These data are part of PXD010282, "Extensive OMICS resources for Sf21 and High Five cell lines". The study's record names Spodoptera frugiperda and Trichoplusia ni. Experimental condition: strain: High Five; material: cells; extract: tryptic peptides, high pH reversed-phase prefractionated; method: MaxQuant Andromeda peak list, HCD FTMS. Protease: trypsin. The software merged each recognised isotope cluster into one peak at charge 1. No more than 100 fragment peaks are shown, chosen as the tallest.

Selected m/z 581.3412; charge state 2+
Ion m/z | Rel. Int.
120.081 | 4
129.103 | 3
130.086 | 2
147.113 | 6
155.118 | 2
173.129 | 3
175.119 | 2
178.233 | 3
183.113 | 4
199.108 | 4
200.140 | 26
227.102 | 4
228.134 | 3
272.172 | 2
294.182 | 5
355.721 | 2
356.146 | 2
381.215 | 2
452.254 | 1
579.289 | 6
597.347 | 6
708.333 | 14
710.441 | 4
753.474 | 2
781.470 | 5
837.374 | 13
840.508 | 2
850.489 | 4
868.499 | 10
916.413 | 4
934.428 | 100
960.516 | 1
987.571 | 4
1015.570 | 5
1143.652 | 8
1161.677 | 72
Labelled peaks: 147.113 = y1, 294.182 = y2, 381.215 = y3, 452.254 = y4, 597.347 = b5, 710.441 = b6, 355.721 = b6(2+), 781.470 = b7, 868.499 = b8, 1015.570 = b9, 129.103 = y1-18, 130.086 = y1-17, 987.571 = y9-18, 850.489 = b8-18, 753.474 = a7, 840.508 = a8, 1161.677 = precursor, 120.081 = imm F
Sequence: RQIAQLASFK, very high, 99%
Chemical formula: C52H88N16O14
Monoisotopic mass: 1160.6666 Da
Precursor error: +1.1 ppm
Intensity explained: 41%
Bond coverage: 5 of 9
Precursor neutral mass: 1160.668 Da